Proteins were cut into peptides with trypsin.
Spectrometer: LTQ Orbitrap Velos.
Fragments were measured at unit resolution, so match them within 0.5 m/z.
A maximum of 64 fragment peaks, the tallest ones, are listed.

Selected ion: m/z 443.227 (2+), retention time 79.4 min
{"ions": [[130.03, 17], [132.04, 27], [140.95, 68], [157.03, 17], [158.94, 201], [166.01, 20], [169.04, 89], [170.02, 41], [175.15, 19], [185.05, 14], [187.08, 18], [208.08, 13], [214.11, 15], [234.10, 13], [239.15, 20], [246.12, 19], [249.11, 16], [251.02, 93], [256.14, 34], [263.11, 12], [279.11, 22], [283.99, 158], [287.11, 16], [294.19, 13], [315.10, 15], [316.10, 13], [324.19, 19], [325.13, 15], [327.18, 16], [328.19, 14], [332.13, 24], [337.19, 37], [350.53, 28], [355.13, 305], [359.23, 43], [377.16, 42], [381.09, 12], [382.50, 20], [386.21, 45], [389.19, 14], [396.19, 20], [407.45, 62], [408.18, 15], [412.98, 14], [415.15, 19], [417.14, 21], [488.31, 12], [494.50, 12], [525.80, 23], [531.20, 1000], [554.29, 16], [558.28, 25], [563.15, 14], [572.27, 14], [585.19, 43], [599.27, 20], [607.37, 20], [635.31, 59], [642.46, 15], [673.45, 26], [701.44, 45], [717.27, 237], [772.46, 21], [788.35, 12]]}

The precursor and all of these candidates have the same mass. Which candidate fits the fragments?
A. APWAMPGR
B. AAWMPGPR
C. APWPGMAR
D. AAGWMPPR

APWPGMAR, listed as C.

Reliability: 99%
Peaks accounted for:
m/z 531.20: y5
m/z 355.13: b3
m/z 717.27: y6
m/z 158.94: immonium W
m/z 169.04: b2
m/z 140.95: a2
m/z 377.16: y3
m/z 337.19: b3-H2O
m/z 417.14: y4-NH3